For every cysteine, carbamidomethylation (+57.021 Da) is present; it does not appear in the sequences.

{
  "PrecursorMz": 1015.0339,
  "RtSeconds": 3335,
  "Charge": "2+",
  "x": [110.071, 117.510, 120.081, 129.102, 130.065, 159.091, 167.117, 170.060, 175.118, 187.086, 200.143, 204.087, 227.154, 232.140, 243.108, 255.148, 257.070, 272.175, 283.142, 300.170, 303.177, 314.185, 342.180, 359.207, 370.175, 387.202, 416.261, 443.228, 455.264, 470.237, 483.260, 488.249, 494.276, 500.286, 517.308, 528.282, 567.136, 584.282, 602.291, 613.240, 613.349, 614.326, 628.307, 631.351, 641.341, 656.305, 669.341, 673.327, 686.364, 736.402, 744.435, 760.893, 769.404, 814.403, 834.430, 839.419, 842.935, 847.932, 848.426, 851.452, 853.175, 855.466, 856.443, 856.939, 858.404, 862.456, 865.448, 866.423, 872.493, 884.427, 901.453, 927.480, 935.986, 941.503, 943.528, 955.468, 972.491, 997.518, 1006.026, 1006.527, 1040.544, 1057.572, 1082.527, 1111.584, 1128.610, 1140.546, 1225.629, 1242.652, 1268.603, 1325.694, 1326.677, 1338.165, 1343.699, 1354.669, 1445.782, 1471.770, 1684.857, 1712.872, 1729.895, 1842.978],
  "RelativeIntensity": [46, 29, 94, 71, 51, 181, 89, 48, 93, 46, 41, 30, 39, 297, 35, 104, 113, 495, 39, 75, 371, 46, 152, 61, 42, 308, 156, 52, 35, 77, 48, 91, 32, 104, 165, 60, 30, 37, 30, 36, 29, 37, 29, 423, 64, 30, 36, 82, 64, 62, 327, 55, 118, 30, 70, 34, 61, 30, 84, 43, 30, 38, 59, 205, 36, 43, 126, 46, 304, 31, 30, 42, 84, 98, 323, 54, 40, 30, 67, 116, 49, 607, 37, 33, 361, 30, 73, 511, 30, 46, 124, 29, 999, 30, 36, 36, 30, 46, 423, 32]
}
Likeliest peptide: WIE[Dehydrated]FKTNANAQINTLAGR
Reliability: likely
Fragment annotation: imm(F) at 120.081; imm(W) at 159.091; y1 at 175.118; y2 at 232.140; a2 at 272.175; b2 at 300.170; y3 at 303.177; internal-E[Dehydrated]FK at 387.202; y4 at 416.261; internal-E[Dehydrated]FKT at 488.249; y5-NH3 at 500.286; y5 at 517.308; y6-NH3 at 614.326; y6 at 631.351; b5-NH3 at 669.341; b5 at 686.364; y14++ at 736.402; y7 at 744.435; b6-H2O at 769.404; y8-NH3 at 855.466; y16-H2O++ at 856.443; y16-NH3++ at 856.939; y16++ at 865.448; y8 at 872.493; b7-NH3 at 884.427; b7 at 901.453; y9 at 943.528; b8-NH3 at 955.468; b8 at 972.491; prec-H2O++ at 1006.026; prec-NH3++ at 1006.527; y10-NH3 at 1040.544; y10 at 1057.572; y11-NH3 at 1111.584; y11 at 1128.610; b10-NH3 at 1140.546; y12-NH3 at 1225.629; y12 at 1242.652; b11-NH3 at 1268.603; y13-H2O at 1325.694; y13-NH3 at 1326.677; y13 at 1343.699; y16-NH3 at 1712.872; y16 at 1729.895; y17 at 1842.978

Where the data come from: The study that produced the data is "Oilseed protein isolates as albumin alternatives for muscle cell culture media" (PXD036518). Experimental condition: organism: Brassica napus; material: rapeseed protein isolate; extract: alkaline extraction, acid precipitation, soluble at pH 7.2, ultrafiltration 3 kDa. Proteolysis was carried out with trypsin. The fragmentation method was HCD, and the measurements were made on Orbitrap Exploris 480.